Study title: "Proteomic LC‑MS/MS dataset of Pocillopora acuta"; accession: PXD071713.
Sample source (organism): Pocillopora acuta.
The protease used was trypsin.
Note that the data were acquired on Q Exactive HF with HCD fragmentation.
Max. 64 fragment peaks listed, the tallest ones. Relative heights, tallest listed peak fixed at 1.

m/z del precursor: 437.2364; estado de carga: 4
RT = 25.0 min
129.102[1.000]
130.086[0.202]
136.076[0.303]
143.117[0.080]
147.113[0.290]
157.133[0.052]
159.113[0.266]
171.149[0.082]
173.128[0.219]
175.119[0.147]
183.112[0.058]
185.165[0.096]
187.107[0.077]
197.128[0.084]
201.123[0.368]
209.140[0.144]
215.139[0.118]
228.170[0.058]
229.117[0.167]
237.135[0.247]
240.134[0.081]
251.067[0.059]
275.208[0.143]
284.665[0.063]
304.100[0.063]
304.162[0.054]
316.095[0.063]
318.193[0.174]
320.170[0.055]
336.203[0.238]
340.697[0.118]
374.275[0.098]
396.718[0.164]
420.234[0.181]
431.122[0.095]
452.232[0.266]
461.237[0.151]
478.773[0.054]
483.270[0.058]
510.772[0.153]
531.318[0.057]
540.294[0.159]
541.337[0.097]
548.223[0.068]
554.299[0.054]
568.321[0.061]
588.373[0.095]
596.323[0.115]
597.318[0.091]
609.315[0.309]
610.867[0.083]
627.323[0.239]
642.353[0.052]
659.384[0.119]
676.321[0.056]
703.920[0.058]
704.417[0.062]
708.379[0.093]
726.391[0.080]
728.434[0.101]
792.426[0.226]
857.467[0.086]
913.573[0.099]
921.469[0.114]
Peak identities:
129.102 → y(1)-H2O+
130.086 → y(1)-NH3+
147.113 → y(1)+
159.113 → int SV-CO
187.107 → int SV
201.123 → int VE-CO
209.140 → a(2)+
228.170 → int VK
229.117 → int VE
237.135 → b(2)+
275.208 → y(2)+
318.193 → b(3)-H2O+
336.203 → b(3)+
374.275 → y(3)+
396.718 → y(7)++
452.232 → y(8)-H2O++
461.237 → y(8)++
478.773 → y(9)-CH4SO++
483.270 → b(4)+
510.772 → y(9)++
540.294 → b(5)+
588.373 → y(5)+
609.315 → b(6)-H2O+
627.323 → b(6)+
708.379 → b(7)-H2O+
726.391 → b(7)+
792.426 → y(7)+
857.467 → y(8)-CH4SO+
921.469 → y(8)+
Suggested sequence: HVVFGSVVEGM(ox)DVVKK (99%)
PTMs: oxidation on M11 | Error: -1.0 ppm | Protein match: Peptidyl-prolyl cis-trans isomerase (PMEA_00013129, A0AAU9WX98) | Position in protein: 126-141 | Residues the ladder does not order: H1-V2, G10-M11, D12-V13